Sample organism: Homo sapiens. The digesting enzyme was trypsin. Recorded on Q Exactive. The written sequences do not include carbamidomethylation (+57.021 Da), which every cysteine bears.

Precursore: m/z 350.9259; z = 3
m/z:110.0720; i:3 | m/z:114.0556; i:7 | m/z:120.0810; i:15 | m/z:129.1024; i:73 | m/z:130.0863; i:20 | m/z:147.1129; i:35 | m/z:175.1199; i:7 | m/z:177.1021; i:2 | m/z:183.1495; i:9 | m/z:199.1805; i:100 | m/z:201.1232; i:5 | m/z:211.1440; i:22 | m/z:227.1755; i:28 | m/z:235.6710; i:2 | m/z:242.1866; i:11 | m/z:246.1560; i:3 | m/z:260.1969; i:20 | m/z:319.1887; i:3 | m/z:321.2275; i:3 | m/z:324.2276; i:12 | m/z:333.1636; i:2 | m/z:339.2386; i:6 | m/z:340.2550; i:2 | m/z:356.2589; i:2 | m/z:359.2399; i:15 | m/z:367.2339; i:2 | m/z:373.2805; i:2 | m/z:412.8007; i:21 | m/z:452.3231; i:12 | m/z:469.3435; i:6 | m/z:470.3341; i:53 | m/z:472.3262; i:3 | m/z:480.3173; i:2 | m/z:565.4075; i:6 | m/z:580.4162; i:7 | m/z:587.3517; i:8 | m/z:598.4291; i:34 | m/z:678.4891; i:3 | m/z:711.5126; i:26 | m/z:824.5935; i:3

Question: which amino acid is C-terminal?
Lysine, written K.

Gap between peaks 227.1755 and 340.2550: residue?
Spacing 113.0795 -> leucine or isoleucine (L/I), residue mass 113.0841.

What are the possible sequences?
IILLKPIIK [secure, 99%]

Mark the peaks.
m/z 129.1024: y1-H2O
m/z 130.0863: y1-NH3
m/z 147.1129: y1
m/z 183.1495: PI-CO internal
m/z 199.1805: a2
m/z 211.1440: PI internal
m/z 227.1755: b2
m/z 235.6710: y4^2+
m/z 242.1866: y2-H2O
m/z 260.1969: y2
m/z 324.2276: PII internal
m/z 339.2386: LKP internal
m/z 340.2550: b3
m/z 356.2589: y6^2+
m/z 373.2805: y3
m/z 412.8007: y7^2+
m/z 452.3231: y4-H2O
m/z 469.3435: y8^2+
m/z 470.3341: y4
m/z 598.4291: y5
m/z 678.4891: b6
m/z 711.5126: y6
m/z 824.5935: y7

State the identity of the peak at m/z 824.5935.
The ion at m/z 824.5935 is y7, corresponding to the last 7 residues (LLKPIIK), charge 1+.

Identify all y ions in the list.
y1, y2, y3, y4, y5, y6, y7 and y8.

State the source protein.
Cytoskeleton-associated protein 5 (CKAP5, Q14008), residues 159 to 167.